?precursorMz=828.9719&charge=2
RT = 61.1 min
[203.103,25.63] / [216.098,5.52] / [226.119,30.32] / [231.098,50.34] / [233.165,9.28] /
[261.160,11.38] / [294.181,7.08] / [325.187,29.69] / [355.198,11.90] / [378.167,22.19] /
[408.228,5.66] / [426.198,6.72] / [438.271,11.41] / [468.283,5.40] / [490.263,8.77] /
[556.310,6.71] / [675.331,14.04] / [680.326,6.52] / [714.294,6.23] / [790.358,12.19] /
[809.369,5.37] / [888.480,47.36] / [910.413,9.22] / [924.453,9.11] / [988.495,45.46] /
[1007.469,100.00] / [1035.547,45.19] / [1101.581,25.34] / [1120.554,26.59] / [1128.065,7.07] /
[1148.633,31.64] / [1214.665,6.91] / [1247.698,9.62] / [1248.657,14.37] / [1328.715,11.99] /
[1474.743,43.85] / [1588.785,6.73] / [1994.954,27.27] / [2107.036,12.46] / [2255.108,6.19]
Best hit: ALPQVIFPSTINATGK
Confidence: 0.90
Molecular formula: C76H125N19O22
Calculated monoisotopic mass: 1655.9247 Da
Precursor error: +2.8 ppm
Neutral mass: 1655.929 Da
Peak annotations: {"490.26": "y5", "888.48": "y9", "1035.55": "y10", "1148.63": "y11", "1247.70": "y12"}
Looks chimeric with: TEFLFMQNPEKLPTEEEQFK/3 at m/z 829.07, with b2 231.10, y2 294.18, b3 378.17, y5 680.33, y6 809.37, y7 910.41, y8 1007.47, y9 1120.55, y10 1248.66, y12 1474.74, y13 1588.79, y16 1994.95, y18 2255.11

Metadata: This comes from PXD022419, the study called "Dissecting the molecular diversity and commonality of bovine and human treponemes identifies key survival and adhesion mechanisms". Conditions of this sample: organism: Treponema phagedenis; material: cell pellet. Enzymatic digestion was performed using trypsin. MS used: Q Exactive.